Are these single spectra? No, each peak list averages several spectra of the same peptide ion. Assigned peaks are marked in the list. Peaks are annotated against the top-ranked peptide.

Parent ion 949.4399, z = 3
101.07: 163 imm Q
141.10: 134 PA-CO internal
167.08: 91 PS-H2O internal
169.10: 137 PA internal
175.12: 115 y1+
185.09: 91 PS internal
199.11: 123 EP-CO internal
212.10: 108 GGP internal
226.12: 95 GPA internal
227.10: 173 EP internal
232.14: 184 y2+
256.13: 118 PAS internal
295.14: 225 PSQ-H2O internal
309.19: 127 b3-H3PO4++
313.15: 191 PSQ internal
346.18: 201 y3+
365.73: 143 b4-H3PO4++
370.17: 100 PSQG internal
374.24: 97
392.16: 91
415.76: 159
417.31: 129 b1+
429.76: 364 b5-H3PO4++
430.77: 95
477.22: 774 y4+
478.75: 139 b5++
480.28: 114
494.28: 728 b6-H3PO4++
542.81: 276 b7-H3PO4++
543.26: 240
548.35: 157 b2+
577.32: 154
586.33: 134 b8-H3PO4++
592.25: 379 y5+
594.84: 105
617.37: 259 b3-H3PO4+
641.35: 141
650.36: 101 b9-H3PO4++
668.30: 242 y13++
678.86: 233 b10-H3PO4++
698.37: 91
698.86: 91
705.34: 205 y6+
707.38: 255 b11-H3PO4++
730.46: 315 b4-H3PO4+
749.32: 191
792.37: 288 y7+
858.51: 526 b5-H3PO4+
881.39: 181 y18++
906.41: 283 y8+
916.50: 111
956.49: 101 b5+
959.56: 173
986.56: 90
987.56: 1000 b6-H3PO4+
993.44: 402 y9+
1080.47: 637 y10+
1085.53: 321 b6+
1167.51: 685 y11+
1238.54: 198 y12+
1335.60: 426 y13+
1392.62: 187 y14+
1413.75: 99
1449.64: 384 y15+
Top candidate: [+144.1021]-K[+144.1021]MS[+79.9663]LQEPSQGGPASSSNSLDMNGR
Probability correct: 0.99
Elemental formula: C106[13C]6H189N34[15N]2O44PS2
Theoretical neutral mass: 2845.2979 Da
Intensity explained: 86%
Protein match: Calcium/calmodulin-dependent protein kinase kinase 2 (Camkk2, Q8C078)
Position in protein: 97-120
Protein's organism: Mus musculus

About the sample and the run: Sample: Mus musculus. Fragmentation: HCD.